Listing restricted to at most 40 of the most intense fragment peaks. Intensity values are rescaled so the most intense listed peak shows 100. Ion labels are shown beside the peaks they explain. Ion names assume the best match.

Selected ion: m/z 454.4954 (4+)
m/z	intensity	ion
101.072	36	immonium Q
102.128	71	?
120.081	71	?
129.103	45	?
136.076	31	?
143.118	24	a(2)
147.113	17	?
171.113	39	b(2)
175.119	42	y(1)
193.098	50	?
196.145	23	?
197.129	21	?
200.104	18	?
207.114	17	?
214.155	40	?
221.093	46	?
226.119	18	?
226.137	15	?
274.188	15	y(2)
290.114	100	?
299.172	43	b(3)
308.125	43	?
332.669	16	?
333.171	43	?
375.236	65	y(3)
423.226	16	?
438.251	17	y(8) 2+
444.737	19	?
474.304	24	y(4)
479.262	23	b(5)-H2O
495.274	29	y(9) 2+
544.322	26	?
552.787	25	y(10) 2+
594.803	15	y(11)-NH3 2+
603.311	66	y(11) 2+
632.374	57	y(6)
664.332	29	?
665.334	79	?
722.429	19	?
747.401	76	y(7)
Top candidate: VAQPTITDNKDGTVTVR
Estimated confidence: 99%
PTMs: none; Calculated monoisotopic mass: 1813.9534 Da; Matched intensity: 41%; Cleavages seen: 12 of 16; Observed mass: 1813.952 Da; Order taken from the database: V1-A2, P4-I6, G12-T13

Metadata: In terms of species, the sample is from Homo sapiens. Experimental condition: material: kidney tissue; method: LC-MS/MS, Q Exactive HF. Peptides were generated by digestion with trypsin. MS/MS fragmentation: HCD.